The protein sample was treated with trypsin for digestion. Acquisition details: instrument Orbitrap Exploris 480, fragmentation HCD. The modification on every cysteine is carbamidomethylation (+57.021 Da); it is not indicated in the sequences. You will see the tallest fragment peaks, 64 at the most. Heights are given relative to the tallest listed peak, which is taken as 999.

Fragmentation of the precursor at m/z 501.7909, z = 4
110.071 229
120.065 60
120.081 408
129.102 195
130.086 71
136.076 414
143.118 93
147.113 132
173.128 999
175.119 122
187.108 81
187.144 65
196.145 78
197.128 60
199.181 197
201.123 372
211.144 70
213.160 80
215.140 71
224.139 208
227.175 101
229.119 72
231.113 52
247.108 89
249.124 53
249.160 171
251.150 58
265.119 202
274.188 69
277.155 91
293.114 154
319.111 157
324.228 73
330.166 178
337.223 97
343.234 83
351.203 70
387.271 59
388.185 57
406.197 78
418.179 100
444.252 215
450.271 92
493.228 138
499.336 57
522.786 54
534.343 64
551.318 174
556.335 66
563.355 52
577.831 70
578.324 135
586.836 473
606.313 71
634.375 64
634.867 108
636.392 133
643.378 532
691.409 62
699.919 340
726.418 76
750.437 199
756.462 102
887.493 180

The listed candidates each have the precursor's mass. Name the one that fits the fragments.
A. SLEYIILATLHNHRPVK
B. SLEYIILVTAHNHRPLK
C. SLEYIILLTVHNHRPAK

Answer: A
A count of matched b and y ions gives 16 for A, 9 for B and 9 for C.

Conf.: 99%
Peak labels: 147.113 -> y1, 343.234 -> y3, 499.336 -> y4, 636.392 -> y5, 750.437 -> y6, 887.493 -> y7, 444.252 -> y7²⁺, 551.318 -> y9²⁺, 586.836 -> y10²⁺, 643.378 -> y11²⁺, 699.919 -> y12²⁺, 756.462 -> y13²⁺, 201.123 -> b2, 330.166 -> b3, 493.228 -> b4, 606.313 -> b5, 129.102 -> y1-H2O, 130.086 -> y1-NH3, 577.831 -> y10-H2O²⁺, 578.324 -> y10-NH3²⁺, 634.375 -> y11-H2O²⁺, 634.867 -> y11-NH3²⁺, 691.409 -> y12-NH3²⁺, 173.128 -> a2, 187.144 -> int TL-CO, 197.128 -> int PV, 199.181 -> int II-CO, 215.140 -> int TL, 227.175 -> int II, 249.160 -> int YI-CO, 251.150 -> int LH, 265.119 -> int EY-CO, 277.155 -> int YI, 293.114 -> int EY, 388.185 -> int LEY-H2O, 406.197 -> int LEY, 110.071 -> immonium H, 136.076 -> immonium Y